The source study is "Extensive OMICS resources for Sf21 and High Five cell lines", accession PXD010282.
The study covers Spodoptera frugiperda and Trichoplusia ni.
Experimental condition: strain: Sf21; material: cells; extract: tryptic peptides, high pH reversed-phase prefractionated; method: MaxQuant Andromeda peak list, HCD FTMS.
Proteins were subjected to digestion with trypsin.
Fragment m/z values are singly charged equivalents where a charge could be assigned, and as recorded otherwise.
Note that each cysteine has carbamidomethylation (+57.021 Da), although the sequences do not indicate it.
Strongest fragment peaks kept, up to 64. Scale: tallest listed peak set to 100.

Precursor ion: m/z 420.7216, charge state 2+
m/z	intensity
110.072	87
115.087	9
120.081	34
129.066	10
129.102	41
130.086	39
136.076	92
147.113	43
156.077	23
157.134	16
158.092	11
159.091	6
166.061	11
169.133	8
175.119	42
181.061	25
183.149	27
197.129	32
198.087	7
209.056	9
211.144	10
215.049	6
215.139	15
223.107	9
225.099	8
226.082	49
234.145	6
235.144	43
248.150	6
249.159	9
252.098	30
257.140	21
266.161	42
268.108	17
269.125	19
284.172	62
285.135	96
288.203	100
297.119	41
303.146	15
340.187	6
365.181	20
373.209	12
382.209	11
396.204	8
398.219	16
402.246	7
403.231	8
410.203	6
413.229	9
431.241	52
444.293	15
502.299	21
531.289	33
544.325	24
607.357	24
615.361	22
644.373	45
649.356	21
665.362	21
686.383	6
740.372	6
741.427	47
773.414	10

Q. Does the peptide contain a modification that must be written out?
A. Yep: cyclisation to pyroglutamate on the N-terminus.

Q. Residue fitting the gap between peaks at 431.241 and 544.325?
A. For a gap of 113.084, the match is leucine or isoleucine (L/I), with residue mass 113.084.

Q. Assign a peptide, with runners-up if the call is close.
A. [-17.0265]-QNALFHK
Confidence in the match: 99%

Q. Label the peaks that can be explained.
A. 110.072 (Imm-H), 284.172 (y2), 431.241 (y3), 226.082 (b2), 147.113 (y1), 266.161 (y2-H2O), 129.102 (y1-H2O), 297.119 (b3), 130.086 (y1-NH3), 120.081 (Imm-F), 544.325 (y4), 615.361 (y5), 269.125 (a3), 398.219 (internal-LFH), 382.209 (a4), 209.056 (b2-NH3), 413.229 (y3-H2O), 198.087 (a2), 410.203 (b4)